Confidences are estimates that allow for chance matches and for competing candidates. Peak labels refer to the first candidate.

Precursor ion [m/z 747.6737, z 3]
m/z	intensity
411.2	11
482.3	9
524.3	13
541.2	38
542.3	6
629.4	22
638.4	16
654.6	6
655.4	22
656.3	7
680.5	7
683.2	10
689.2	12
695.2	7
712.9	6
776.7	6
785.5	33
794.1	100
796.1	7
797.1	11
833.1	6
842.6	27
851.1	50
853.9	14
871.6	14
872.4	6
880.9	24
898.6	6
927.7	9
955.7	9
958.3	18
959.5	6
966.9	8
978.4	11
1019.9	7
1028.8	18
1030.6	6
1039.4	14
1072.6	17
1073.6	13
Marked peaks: 411.2: y3 +TYK, 482.3: y4 +A, 629.4: y5 +F, 871.6: y7 +QN, 1072.6: y9 +NS, 794.1: y14(2+), 851.1: y15(2+) +N, 1028.8: y18(2+) +QNI, 541.2: b5, 655.4: b6 +N, 898.6: y16-18(2+), 524.3: b5-17, 638.4: b6-17, 542.3: b5 isotope, 656.3: b6 isotope, 872.4: y7 isotope, 1073.6: y9 isotope
Putative peptide: NAQNINPS(+27.99)SSQNSQNFATYK
Certainty: unlikely
Lower-ranked matches: NAQNINPSS(+27.99)SQNSQNFATYK [unlikely]; NAQNINPSSS(+27.99)QNSQNFATYK [unlikely]
The doubt is over which residue is modified.

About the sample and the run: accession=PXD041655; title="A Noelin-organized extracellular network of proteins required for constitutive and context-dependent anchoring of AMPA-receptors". Organisms in this study: Mus musculus and Rattus norvegicus. Conditions of this sample: method: Orbitrap Elite, nanoLC-MS/MS, CID top-10, positive; genotype: wild type; treatment: affinity purification with anti-GluA1-4 antibody mix. The digestion used trypsin. Tandem mass spectra were obtained by CID. Expect fragment mass errors of up to 0.5 m/z.